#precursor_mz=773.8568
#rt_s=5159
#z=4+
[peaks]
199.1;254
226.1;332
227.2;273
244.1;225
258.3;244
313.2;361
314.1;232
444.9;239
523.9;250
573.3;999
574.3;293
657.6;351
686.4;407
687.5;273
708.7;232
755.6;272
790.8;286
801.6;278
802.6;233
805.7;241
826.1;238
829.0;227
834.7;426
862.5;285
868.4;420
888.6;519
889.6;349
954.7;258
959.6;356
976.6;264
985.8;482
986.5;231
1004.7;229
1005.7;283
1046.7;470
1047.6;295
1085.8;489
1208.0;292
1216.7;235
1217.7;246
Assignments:
ion	m/z
y5	573.3
y8	888.6
y21^2+	1085.8
y19^2+	985.8
y10	1046.7
y24^3+	834.7
y25^3+	868.4
y6	686.4
b3-H2O	313.2
y9	959.6
y19^3+	657.6
y8 isotope	889.6
b2-H2O	226.1
y10 isotope	1047.6
y23^2+	1208.0
y15^2+	790.8
y7	801.6
y19-H2O^2+	976.6
y10^2+	523.9
y23^3+	805.7
y8^2+	444.9
b15^2+ or y16^2+	826.1
y12	1216.7
b2	244.1
Interpretation: ENSC(+57.02)TSDESITM(+15.99)AAHLLGISASDLGGHFR
Estimated confidence: 99%
Calculated monoisotopic mass: 3091.3975 Da | Precursor error: +0.2 ppm | Cleavages seen: 14 of 28 | Organism: Toxoplasma gondii

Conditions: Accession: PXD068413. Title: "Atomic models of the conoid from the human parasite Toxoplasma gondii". Material from Toxoplasma gondii was analysed. Digestion protease: trypsin. Mass spectrometer used: Orbitrap Eclipse. Fragment m/z values are accurate only to about 0.5.